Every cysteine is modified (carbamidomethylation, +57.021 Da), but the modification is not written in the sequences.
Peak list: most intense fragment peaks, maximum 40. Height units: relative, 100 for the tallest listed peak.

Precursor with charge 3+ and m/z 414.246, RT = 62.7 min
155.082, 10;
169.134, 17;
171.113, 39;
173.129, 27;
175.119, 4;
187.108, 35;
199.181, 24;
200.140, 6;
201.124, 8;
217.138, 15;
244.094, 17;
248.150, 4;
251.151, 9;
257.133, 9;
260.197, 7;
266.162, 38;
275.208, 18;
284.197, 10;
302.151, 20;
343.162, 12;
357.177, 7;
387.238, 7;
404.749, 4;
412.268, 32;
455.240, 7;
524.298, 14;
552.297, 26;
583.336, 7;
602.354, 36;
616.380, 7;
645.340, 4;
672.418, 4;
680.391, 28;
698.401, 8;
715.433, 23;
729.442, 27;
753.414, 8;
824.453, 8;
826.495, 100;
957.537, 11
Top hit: IGIMPGFIHKK [very strong]
PTMs: none
Elemental formula: C59H97N15O12S
Bond coverage: 7 of 10
Observed mass: 1239.716 Da
Order taken from the database: I1-G2, F7-I8
Peak labels:
- y2, 275.208
- y3, 412.268
- y5, 672.418
- y6, 729.442
- y7, 826.495
- y8, 957.537
- b2, 171.113
- b3, 284.197
- internal GIM, 302.151
- internal GFIH, 455.240
- internal PGFIH, 552.297
- internal PGFIHK, 680.391

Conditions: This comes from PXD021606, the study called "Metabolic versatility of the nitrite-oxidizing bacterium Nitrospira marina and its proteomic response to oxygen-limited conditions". Source species: Nitrospira marina Nb-295. The sample: strain: Nb-295; material: cells. Enzymatic digestion was performed using trypsin. Spectra from Q Exactive.